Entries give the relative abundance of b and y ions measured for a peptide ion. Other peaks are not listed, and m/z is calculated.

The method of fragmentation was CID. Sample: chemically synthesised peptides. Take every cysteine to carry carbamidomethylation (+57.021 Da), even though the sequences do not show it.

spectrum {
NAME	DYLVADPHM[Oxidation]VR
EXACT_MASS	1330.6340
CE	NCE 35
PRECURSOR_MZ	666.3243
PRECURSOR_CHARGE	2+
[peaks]
274.187/4[y2]  279.098/40[b2]  328.171/9[y5(2+)]  385.684/2[y6(2+)]  392.182/70[b3]  421.223/14[y3]  456.217/1[b8(2+)]  470.737/29[y8(2+)]  491.250/40[b4]  527.279/41[y9(2+)]
529.734/8[b9(2+)]  558.282/12[y4]  562.287/23[b5]  579.268/5[b10(2+)]  608.811/29[y10(2+)]  655.334/85[y5]  677.314/12[b6]  770.361/56[y6]  774.367/2[b7]  841.398/100[y7]
911.426/5[b8]  940.467/34[y8]  1053.551/4[y9]  1058.461/5[b9]  1157.530/6[b10]
}

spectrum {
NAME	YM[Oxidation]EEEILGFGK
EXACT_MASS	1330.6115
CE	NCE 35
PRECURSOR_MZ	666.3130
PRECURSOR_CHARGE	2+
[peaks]
204.134/9[y2]  311.106/21[b2]  351.203/8[y3]  408.224/41[y4]  440.149/10[b3]  521.308/31[y5]  569.191/9[b4]  584.781/14[y10(2+)]  634.392/53[y6]  698.234/6[b5]
763.435/19[y7]  811.318/14[b6]  892.477/23[y8]  924.402/16[b7]  981.423/5[b8]  1021.520/100[y9]  1128.492/21[b9]  1168.555/3[y10]  1185.513/1[b10]
}

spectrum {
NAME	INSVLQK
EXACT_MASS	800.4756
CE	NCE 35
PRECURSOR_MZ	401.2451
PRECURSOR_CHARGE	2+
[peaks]
147.113/9[y1]  228.134/32[b2]  275.171/4[y2]  287.682/2[y5(2+)]  315.166/8[b3]  344.703/6[y6(2+)]  388.255/15[y3]  414.235/2[b4]  487.324/9[y4]  527.319/3[b5]
574.356/100[y5]  655.377/7[b6]  688.399/37[y6]
}